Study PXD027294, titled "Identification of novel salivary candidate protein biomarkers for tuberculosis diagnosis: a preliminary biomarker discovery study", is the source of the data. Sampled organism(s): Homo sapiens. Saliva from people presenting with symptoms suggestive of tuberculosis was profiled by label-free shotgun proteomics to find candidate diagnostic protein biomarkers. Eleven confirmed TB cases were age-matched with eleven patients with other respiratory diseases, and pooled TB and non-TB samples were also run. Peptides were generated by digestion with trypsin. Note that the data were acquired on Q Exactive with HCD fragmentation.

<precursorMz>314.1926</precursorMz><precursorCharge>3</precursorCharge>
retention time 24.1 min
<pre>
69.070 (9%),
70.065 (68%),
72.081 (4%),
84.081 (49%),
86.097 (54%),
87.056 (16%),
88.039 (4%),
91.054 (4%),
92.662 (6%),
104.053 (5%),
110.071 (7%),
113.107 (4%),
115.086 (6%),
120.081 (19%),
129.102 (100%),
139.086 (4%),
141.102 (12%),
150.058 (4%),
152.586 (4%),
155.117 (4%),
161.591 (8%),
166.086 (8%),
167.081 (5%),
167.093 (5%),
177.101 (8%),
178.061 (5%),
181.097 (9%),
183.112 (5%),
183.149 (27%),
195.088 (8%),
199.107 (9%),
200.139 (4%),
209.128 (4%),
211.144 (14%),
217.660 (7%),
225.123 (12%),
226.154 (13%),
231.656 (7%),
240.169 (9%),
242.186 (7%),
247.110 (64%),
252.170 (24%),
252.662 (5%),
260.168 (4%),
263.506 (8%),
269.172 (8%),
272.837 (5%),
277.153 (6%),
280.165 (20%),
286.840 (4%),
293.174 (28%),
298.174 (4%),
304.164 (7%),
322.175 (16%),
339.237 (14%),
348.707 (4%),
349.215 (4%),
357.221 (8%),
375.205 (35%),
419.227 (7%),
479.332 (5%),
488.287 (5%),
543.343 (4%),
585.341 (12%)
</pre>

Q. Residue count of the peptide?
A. 8 residues.

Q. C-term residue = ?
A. Residue: methionine (M).

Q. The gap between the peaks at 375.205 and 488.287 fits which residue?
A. The spacing comes out at 113.082. That corresponds to leucine or isoleucine (L/I), residue mass 113.084.

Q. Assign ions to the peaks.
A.
150.058 y1
247.110 y2
375.205 y3
488.287 y4
585.341 y5
293.174 y5 2+
357.221 y6 2+
348.707 y6-NH3 2+
87.056 a1
200.139 a2
339.237 LKP internal
70.065 imm(P)
84.081 imm(K-NH3)
86.097 imm(L/I)
104.053 imm(M)

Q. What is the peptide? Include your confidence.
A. NLKPIKPM [99%]